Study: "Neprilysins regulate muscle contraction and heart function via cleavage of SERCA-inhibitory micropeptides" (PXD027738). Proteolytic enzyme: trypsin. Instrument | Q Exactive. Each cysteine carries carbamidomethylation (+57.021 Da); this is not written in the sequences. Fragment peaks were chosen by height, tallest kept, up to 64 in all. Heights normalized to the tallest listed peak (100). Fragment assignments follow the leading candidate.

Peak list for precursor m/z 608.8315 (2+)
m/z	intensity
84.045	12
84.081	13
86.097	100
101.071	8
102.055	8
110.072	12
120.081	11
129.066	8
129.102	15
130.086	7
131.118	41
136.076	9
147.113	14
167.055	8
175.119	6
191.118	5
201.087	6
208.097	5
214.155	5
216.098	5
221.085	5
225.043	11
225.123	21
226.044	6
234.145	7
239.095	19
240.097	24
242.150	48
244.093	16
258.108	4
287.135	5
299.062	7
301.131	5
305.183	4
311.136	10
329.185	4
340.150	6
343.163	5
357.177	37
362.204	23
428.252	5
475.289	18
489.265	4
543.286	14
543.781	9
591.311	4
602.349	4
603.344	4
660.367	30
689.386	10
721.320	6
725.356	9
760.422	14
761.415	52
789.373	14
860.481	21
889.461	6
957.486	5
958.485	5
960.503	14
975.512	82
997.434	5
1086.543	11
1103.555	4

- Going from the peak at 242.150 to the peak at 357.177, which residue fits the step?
  That is a gap of 115.027, so it matches aspartate (D) (residue mass 115.027).

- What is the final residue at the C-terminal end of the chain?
  K = lysine.

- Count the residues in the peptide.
  Residues: 12.

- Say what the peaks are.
  y1 at 147.113 | y2 at 234.145 | y3 at 305.183 | y4 at 362.204 | y5 at 475.289 | y6 at 603.344 | y7 at 660.367 | y8 at 761.415 | y9 at 860.481 | y10 at 975.512 | b2 at 242.150 | b3 at 357.177 | y1-H2O at 129.102 | y1-NH3 at 130.086 | y10-NH3 at 958.485 | y11-NH3 at 1086.543 | y11-H2O^2 at 543.286 | y11-NH3^2 at 543.781 | b2-NH3 at 225.123 | b3-NH3 at 340.150 | a2 at 214.155 | a3 at 329.185 | internal GA at 129.066 | internal GAS at 216.098 | internal QD at 244.093 | internal TGQ at 287.135 | internal QDV at 343.163 | imm(Q-NH3) at 84.045 | imm(K-NH3) at 84.081 | imm(L/I) at 86.097 | imm(Q) at 101.071

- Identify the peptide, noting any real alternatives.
  1. LQDVTGQLGASK, 99%

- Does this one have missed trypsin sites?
  No missed cleavages.

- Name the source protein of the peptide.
  Homeotic protein female sterile (fs(1)h, P13709), residues 1045 to 1056.

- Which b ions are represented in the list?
  b2 and b3.